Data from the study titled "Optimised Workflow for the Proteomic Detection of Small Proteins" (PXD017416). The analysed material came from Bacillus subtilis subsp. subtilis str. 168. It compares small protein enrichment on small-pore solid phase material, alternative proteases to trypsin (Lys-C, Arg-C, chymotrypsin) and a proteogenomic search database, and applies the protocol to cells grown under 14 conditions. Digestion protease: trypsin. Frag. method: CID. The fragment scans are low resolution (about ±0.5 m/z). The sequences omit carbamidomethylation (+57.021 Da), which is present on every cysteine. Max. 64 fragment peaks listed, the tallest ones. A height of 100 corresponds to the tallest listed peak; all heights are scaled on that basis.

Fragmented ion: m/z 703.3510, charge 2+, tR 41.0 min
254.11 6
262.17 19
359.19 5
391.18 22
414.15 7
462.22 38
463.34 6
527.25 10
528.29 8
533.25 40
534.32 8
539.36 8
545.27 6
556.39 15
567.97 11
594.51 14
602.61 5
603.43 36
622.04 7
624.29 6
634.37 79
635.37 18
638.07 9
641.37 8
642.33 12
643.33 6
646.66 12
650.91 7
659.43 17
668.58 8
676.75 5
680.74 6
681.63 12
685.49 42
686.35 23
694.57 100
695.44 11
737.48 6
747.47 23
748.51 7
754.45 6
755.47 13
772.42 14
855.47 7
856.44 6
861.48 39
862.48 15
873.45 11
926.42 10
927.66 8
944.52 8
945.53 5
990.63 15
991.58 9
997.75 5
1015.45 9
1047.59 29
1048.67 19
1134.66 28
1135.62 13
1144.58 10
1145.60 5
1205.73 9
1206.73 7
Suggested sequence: LSASGENLTAAESR
Certainty: 99%
Modified residues: none | Molecular formula: C56H96N18O24 | Monoisotopic mass: 1404.6845 Da | Mass error: +2.1 ppm | Intensity explained: 78% | Bond coverage: 11 of 13 | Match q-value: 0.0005 | Source protein: Flagellin (hag, P02968) | Organism: Bacillus subtilis | Neutral mass: 1404.687 Da | Termini: one end was not made by the enzyme | Residues the ladder does not order: L1-S2, S13-R14
Explained peaks: y2 at 262.17, y3 at 391.18, y4 at 462.22, y5 at 533.25, y6 at 634.37, y7 at 747.47, y8 at 861.48, y9 at 990.63, y10 at 1047.59, y11 at 1134.66, y11++ at 567.97, y12 at 1205.73, y12++ at 603.43, b4 at 359.19, b6 at 545.27, b7 at 659.43, b8 at 772.42, b9 at 873.45, b10 at 944.52, b11 at 1015.45, b12 at 1144.58, y12-H2O++ at 594.51, b3-H2O at 254.11, b6-H2O at 527.25, b7-H2O at 641.37, b7-NH3 at 642.33, b8-H2O at 754.45, b8-NH3 at 755.47, b9-H2O at 855.47, b10-H2O at 926.42, precursor-H2O++ at 694.57, y4 isotope at 463.34, y5 isotope at 534.32, y6 isotope at 635.37, b7-NH3 isotope at 643.33, y7 isotope at 748.51, y8 isotope at 862.48, b10 isotope at 945.53, y9 isotope at 991.58, y10 isotope at 1048.67, y11 isotope at 1135.62, b12 isotope at 1145.60, y12 isotope at 1206.73